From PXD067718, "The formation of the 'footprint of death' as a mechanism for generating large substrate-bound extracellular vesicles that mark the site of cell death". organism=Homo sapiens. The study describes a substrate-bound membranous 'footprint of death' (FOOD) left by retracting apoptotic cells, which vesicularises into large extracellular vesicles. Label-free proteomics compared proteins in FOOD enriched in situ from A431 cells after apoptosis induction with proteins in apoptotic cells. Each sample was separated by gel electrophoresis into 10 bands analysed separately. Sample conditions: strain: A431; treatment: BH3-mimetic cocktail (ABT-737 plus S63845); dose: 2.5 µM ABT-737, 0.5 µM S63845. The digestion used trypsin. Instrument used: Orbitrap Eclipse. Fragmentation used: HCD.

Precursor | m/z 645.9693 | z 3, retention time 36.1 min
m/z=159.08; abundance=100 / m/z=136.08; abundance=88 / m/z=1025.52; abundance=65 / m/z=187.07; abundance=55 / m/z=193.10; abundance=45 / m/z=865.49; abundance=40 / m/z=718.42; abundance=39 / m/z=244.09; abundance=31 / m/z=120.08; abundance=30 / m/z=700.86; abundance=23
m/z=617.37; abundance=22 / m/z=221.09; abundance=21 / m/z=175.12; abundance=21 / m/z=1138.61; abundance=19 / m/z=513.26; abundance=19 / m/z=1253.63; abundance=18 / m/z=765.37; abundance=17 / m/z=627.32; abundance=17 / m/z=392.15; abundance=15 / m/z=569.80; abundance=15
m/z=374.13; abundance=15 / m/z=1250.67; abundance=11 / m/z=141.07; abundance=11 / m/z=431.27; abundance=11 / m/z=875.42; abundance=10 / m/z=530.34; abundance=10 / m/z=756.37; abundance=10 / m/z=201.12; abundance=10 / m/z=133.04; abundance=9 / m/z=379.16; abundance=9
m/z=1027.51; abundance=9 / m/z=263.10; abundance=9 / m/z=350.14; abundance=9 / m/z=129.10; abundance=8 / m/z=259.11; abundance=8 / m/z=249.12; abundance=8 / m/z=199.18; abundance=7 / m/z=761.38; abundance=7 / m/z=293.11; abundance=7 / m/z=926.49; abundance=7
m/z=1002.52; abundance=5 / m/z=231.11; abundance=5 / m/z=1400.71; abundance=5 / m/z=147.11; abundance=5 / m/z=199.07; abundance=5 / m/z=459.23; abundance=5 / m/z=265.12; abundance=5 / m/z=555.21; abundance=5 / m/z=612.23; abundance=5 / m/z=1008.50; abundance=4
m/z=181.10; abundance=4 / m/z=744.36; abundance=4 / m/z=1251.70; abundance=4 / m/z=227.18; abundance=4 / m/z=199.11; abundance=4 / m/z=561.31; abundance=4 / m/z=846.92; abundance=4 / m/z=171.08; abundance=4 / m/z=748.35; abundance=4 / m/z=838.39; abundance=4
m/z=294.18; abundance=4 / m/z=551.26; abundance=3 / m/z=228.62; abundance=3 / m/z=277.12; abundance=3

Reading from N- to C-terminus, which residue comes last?
That is arginine (R).

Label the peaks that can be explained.
175.12 = y1; 431.27 = y3; 530.34 = y4; 617.37 = y5; 718.42 = y6; 865.49 = y7; 1025.52 = y8; 513.26 = y8^2; 1138.61 = y9; 569.80 = y9^2; 1253.63 = y10; 627.32 = y10^2; 1400.71 = y11; 700.86 = y11^2; 765.37 = y12^2; 875.42 = y14^2; 187.07 = b2; 244.09 = b3; 756.37 = y12-H2O^2; 838.39 = y13-NH3^2; 159.08 = a2; 193.10 = int(GY-CO); 221.09 = int(GY); 231.11 = int(FT-H2O); 249.12 = int(FT); 263.10 = int(FD); 265.12 = int(YE-CO); 277.12 = int(EF); 293.11 = int(YE); 350.14 = int(GYE); 374.13 = int(EFD-H2O); 392.15 = int(EFD); 555.21 = int(YEFD); 120.08 = Imm-F; 133.04 = Imm-C(cam); 136.08 = Imm-Y

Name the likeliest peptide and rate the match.
1. DAGYEFDIC[Carbamidomethyl]FTSVQKR	very high, 99%